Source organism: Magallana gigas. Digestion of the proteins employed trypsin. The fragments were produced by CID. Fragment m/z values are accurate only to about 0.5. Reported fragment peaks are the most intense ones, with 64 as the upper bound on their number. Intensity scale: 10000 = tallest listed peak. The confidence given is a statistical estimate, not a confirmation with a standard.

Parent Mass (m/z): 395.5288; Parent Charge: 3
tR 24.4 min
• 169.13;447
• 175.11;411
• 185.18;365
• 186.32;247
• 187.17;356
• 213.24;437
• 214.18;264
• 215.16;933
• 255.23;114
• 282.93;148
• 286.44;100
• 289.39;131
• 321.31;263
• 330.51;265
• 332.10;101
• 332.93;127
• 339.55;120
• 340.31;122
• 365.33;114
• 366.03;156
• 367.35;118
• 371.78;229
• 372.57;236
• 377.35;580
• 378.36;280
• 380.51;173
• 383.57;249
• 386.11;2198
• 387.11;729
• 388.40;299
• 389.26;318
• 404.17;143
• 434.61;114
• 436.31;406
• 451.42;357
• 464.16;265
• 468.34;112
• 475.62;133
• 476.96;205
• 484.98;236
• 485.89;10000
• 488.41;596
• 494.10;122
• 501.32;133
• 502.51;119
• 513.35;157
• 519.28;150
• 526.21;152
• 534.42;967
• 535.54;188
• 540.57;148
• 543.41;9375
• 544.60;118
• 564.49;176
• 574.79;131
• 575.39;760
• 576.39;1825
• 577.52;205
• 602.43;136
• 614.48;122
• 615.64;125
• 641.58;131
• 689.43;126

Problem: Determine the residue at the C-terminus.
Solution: Residue: arginine (R).

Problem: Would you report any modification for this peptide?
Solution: None to report.

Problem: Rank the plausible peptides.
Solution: VDYQDKFNR (confidence 0.99)

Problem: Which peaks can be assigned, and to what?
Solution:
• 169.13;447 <none>
• 175.11;411 <y1>
• 185.18;365 <none>
• 186.32;247 <none>
• 187.17;356 <a2>
• 213.24;437 <none>
• 214.18;264 <none>
• 215.16;933 <b2>
• 255.23;114 <none>
• 282.93;148 <none>
• 286.44;100 <none>
• 289.39;131 <none>
• 321.31;263 <none>
• 330.51;265 <none>
• 332.10;101 <none>
• 332.93;127 <none>
• 339.55;120 <none>
• 340.31;122 <none>
• 365.33;114 <none>
• 366.03;156 <none>
• 367.35;118 <none>
• 371.78;229 <none>
• 372.57;236 <none>
• 377.35;580 <none>
• 378.36;280 <none>
• 380.51;173 <none>
• 383.57;249 <none>
• 386.11;2198 <none>
• 387.11;729 <none>
• 388.40;299 <none>
• 389.26;318 <none>
• 404.17;143 <none>
• 434.61;114 <none>
• 436.31;406 <y3>
• 451.42;357 <none>
• 464.16;265 <none>
• 468.34;112 <none>
• 475.62;133 <none>
• 476.96;205 <none>
• 484.98;236 <none>
• 485.89;10000 <y7++>
• 488.41;596 <none>
• 494.10;122 <none>
• 501.32;133 <none>
• 502.51;119 <none>
• 513.35;157 <none>
• 519.28;150 <none>
• 526.21;152 <none>
• 534.42;967 <y8-H2O++>
• 535.54;188 <none>
• 540.57;148 <none>
• 543.41;9375 <y8++>
• 544.60;118 <none>
• 564.49;176 <none>
• 574.79;131 <none>
• 575.39;760 <none>
• 576.39;1825 <none>
• 577.52;205 <none>
• 602.43;136 <none>
• 614.48;122 <none>
• 615.64;125 <none>
• 641.58;131 <none>
• 689.43;126 <none>

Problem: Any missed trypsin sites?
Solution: 1, C-terminal to K6.